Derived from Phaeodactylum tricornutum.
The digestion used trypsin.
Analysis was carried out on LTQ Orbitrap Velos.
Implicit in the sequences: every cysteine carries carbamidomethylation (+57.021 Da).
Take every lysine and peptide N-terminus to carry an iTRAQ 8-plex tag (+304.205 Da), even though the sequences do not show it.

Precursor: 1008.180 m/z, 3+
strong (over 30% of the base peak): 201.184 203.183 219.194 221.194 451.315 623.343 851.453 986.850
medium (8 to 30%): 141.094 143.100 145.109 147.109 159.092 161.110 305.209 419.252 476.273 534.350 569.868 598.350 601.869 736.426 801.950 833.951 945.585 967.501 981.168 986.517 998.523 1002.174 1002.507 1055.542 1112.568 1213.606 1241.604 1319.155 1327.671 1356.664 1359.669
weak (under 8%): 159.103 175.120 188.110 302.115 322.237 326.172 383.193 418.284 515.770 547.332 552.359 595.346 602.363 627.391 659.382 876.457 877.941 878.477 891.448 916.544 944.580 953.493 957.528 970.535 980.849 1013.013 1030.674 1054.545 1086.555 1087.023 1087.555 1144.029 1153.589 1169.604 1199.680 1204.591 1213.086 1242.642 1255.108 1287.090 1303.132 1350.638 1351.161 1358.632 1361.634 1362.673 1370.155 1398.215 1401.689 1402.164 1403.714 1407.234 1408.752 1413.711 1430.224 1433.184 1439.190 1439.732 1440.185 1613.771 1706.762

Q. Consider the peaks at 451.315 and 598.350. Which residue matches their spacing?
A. The match is methionine (M) with oxidation: gap 147.035, residue mass 147.035.

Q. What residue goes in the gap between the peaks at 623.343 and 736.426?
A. Gap 113.083: leucine or isoleucine (L/I), residue mass 113.084.

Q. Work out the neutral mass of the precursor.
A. First m/z − 1.00728, then × 3: 3021.518 Da.

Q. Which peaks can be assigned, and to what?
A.
y1 +K	451.315
y2 +M[Oxidation]	598.350
y5(2+) +ATK	601.869
y6(2+) +D	659.382
y9(2+) +SFD	833.951
y10(2+) +D	891.448
y12(2+) +GW	1013.013
y13(2+) +F	1086.555
b1 +N	419.252
b2 +G	476.273
b3 +F	623.343
b4 +I	736.426
b5 +D	851.453
b6 +F	998.523
b7 +G	1055.542
b8 +W	1241.604
b9 +D	1356.664
b16(2+)	1213.086
y2-CH4SO	534.350
y5-CH4SO(2+)	569.868
y9-CH4SO(2+)	801.950
y13-CH4SO(2+)	1054.545
b16-NH3(2+)	1204.591
a3	595.346
precursor-CH4SO(3+)	986.850
precursor-H2O(3+)	1002.174
precursor-NH3(3+)	1002.507
imm. W	159.092
cleaved tag	305.209

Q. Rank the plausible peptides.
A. NGFIDFGWDSFDDATKM[Oxidation]K (very strong)

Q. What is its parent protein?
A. Protein fucoxanthin chlorophyll a/c protein (PTTT1_LOCUS50574, A0A8J9X892), residues 150 to 167.

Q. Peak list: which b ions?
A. b1, b2, b3, b4, b5, b6, b7, b8, b9 and b16.

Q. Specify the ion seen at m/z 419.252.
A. m/z 419.252 is assigned as b1, that is, the first residue (N), charge 1+.

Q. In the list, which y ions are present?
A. y1, y2, y5, y6, y9, y10, y12 and y13.